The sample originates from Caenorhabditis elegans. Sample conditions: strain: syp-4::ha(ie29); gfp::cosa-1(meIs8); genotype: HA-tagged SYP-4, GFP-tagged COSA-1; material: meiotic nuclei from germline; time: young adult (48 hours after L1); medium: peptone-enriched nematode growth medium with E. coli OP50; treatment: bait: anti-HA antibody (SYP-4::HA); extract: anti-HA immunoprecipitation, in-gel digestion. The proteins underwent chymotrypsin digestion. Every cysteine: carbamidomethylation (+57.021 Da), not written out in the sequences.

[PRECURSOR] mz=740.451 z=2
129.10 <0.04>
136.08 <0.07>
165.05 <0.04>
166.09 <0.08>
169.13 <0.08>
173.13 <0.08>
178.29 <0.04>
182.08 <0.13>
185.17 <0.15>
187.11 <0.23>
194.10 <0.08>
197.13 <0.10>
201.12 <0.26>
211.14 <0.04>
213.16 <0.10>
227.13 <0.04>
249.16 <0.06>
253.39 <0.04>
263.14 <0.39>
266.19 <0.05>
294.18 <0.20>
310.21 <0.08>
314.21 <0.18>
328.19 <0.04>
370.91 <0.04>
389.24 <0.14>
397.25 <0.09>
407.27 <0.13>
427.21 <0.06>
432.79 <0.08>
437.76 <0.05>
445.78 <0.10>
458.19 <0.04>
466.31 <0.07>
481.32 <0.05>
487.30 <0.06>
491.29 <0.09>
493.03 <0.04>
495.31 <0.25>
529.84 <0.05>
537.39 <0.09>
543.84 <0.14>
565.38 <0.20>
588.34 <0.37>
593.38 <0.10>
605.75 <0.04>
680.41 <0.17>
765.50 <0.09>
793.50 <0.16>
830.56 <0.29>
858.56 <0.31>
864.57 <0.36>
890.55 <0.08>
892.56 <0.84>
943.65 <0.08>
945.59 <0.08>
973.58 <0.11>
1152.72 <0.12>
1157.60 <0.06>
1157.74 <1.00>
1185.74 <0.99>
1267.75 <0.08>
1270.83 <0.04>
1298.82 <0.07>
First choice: IVDPVRIVPPVIY (very high, 99%)
Share of listed intensity explained: 65% | Backbone bonds with an ion: 9 of 12 | Protein match: BIG2 domain-containing protein (npp-12, P91495) | Position in protein: 436-448 | Organism: Caenorhabditis elegans | Observed mass: 1478.887 Da | Residues the ladder does not order: I1-V2, P4-R6
Peak labels:
136.08: immonium Y
169.13: internal PV-CO
182.08: y1
185.17: a2
197.13: internal PV
213.16: b2
294.18: internal VPP
310.21: internal IVP
328.19: b3
397.25: b7(2+)
407.27: internal IVPP
466.31: internal PVRI
491.29: y4
495.31: b9(2+)
543.84: b10(2+)
565.38: internal PVRIV
588.34: y5
593.38: b11(2+)
680.41: b6
765.50: a7
793.50: b7
864.57: a8
892.56: b8
1152.72: y10
1157.74: a11
1185.74: b11
1267.75: y11
1270.83: a12
1298.82: b12